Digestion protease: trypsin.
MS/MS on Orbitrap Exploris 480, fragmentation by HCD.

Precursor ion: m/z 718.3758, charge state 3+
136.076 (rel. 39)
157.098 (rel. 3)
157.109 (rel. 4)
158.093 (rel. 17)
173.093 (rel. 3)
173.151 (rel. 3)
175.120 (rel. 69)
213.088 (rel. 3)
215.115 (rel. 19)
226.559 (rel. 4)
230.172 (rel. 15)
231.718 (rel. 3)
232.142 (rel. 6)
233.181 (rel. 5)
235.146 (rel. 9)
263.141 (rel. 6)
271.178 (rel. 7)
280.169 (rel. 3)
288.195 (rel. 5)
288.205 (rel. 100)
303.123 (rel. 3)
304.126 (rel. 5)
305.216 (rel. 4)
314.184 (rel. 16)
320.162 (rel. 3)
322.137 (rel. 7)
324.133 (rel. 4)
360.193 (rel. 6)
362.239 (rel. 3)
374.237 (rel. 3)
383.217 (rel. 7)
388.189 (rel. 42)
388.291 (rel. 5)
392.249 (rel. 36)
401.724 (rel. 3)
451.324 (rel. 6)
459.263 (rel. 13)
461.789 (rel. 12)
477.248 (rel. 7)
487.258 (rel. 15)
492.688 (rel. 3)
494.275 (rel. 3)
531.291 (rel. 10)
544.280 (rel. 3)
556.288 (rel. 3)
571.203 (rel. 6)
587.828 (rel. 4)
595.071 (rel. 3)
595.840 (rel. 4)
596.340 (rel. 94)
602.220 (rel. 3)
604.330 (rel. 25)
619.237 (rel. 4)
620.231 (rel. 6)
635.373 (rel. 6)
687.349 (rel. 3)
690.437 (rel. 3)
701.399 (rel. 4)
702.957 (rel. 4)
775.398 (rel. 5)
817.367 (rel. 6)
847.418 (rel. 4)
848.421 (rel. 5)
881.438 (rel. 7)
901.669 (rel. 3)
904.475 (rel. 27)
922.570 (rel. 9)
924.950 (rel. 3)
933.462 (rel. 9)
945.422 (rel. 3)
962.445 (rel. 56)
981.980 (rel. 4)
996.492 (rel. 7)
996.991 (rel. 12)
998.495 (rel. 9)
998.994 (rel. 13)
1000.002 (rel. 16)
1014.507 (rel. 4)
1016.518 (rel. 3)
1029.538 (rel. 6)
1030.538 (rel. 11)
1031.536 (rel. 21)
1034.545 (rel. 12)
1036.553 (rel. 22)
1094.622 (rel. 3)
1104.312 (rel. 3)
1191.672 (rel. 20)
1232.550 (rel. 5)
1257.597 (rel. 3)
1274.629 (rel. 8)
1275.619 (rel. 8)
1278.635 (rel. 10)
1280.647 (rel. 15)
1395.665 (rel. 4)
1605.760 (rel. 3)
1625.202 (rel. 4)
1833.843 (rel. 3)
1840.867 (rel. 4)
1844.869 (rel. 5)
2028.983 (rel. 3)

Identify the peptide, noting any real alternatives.
[+304.2071]-SPDNEDPGDSK[+304.2071]DIR (confidence 0.99)

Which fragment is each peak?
{"y1": 175.120, "y2": 288.205, "y5": 922.570, "y5^2+": 461.789, "y7": 1094.622, "y8": 1191.672, "y8^2+": 596.340, "y11^2+": 775.398, "y13^2+": 881.438, "b1": 392.249, "b3": 604.330, "b5": 847.418, "b6": 962.445, "b12^2+": 933.462, "y1-H2O": 157.109, "y1-NH3": 158.093, "y2-NH3": 271.178, "y8-NH3^2+": 587.828, "b6-NH3": 945.422, "b12-NH3^2+": 924.950, "int. PD": 213.088, "int. PDNED": 571.203, "int. DSK[+304.2071]": 635.373, "int. PGDSK[+304.2071]D": 904.475, "intact tag": 305.216}

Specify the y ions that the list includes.
y1, y2, y5, y7, y8, y11 and y13.

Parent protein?
Golgi phosphoprotein 3-like (Golph3l, Q8R088), residues 32 to 45.

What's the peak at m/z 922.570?
That's y5 at m/z 922.570, in other words the last 5 residues (SKDIR), charge 1+.

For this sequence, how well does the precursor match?
The mass error is +7.5 ppm, as the calculated m/z is 718.3704.